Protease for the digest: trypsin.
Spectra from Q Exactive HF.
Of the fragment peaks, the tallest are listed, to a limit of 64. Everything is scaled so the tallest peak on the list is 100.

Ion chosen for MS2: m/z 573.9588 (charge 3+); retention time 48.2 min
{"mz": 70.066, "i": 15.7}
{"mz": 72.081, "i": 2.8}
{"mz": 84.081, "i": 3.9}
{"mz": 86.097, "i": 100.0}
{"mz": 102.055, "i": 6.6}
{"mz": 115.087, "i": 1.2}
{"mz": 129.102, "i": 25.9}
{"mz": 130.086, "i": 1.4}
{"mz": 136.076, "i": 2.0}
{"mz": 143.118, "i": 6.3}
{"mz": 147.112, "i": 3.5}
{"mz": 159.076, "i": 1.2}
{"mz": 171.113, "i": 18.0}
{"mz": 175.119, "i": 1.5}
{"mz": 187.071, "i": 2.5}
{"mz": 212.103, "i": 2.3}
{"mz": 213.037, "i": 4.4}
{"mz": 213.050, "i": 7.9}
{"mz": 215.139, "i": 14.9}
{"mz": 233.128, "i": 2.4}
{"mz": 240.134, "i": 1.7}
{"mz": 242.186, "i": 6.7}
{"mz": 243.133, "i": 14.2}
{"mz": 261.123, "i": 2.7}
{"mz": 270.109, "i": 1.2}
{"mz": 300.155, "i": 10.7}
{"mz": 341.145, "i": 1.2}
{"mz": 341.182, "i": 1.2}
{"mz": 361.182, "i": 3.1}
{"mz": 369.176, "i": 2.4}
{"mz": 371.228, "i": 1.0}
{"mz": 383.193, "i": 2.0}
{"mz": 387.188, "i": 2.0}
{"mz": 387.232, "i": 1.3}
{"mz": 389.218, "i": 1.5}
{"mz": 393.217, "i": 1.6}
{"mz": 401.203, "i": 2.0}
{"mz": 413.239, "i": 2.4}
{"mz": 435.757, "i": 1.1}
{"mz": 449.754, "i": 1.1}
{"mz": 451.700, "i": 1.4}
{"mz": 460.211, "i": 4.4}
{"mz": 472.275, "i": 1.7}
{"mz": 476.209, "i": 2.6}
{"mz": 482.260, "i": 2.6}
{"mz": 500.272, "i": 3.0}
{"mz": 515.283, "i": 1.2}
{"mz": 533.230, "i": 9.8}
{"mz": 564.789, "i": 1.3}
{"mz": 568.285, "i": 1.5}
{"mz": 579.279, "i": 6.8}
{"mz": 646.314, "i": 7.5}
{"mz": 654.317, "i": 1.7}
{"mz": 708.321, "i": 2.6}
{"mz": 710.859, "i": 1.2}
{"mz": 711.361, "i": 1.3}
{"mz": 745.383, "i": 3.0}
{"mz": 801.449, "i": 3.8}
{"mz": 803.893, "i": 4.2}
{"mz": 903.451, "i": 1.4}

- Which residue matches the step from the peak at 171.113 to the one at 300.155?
  Taking the difference yields 129.042, in agreement with glutamate (E), residue mass 129.043.

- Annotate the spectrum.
  147.112 = y(1), 393.217 = y(3), 579.279 = y(5), 708.321 = y(6), 460.211 = y(8) 2+, 654.317 = y(11) 2+, 710.859 = y(12) 2+, 803.893 = y(14) 2+, 171.113 = b(2), 300.155 = b(3), 413.239 = b(4), 801.449 = b(7), 449.754 = b(8) 2+, 129.102 = y(1)-H2O, 130.086 = y(1)-NH3, 515.283 = y(5)-CH4SO, 451.700 = y(8)-NH3 2+, 533.230 = y(9)-NH3 2+, 143.118 = a(2), 568.285 = precursor-NH3 3+, 159.076 = int(GE-CO), 187.071 = int(GE), 212.103 = int(PN), 215.139 = int(EL-CO), 233.128 = int(PY-CO), 242.186 = int(LK), 243.133 = int(EL), 261.123 = int(PY), 341.145 = int(PNE), 371.228 = int(ELK), 389.218 = int(KPY), 70.066 = imm P, 72.081 = imm V, 84.081 = imm K-NH3, 86.097 = imm L/I, 102.055 = imm E, 136.076 = imm Y, 711.361 = y(12) 2+ isotope

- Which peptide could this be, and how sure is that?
  LGELKPYPNEGEM[Oxidation]VK (confidence 99%)

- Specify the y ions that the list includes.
  y1, y3, y5, y6, y8, y11, y12 and y14.

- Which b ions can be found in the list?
  b2, b3, b4, b7 and b8.